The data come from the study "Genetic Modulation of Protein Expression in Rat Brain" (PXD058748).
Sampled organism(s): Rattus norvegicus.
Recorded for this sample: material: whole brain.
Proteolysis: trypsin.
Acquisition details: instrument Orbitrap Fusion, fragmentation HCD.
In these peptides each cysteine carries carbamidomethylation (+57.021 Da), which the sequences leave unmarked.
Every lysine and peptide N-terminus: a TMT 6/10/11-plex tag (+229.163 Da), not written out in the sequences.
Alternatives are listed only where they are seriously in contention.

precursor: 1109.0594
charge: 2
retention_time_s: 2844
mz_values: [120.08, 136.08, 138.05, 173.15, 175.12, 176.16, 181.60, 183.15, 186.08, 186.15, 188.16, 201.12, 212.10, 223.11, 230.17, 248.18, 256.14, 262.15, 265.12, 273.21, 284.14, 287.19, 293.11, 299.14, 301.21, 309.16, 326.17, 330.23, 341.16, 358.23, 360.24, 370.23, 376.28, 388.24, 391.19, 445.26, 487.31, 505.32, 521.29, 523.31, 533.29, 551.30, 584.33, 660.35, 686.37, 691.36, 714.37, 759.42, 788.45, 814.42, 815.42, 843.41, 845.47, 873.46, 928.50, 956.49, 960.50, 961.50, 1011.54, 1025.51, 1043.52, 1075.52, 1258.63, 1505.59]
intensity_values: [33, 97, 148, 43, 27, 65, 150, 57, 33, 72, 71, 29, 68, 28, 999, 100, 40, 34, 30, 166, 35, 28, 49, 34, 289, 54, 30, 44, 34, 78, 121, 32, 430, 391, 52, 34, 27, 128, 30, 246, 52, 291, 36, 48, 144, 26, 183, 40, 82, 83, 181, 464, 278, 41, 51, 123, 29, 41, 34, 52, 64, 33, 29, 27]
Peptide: ASYYEISVDDGPWEK
Reliability: 99%
Modifications: only the fixed ones; Formula: C96[13C]8H151N19[15N]2O32; Monoisotopic mass: 2216.1043 Da; Share of listed intensity explained: 75%; Bonds covered: 13 of 14; Species: Rattus norvegicus; Observed mass: 2216.104 Da; Residues whose order the peaks leave open: P12-W13
Fragment ions:
imm Y	136.08
internal IS	201.12
intact tag	230.17
internal PW-28	256.14
internal YE-28	265.12
a1	273.21
internal PW	284.14
internal YE	293.11
b1	301.21
internal GPW	341.16
a2	360.24
b2-18	370.23
y1	376.28
b2	388.24
y2-18	487.31
y2	505.32
a3	523.31
b3-18	533.29
b3	551.30
a4	686.37
b4	714.37
y4	788.45
a5	815.42
b5	843.41
y5	845.47
a6	928.50
b6	956.49
y6	960.50
b7-18	1025.51
b7	1043.52
y7	1075.52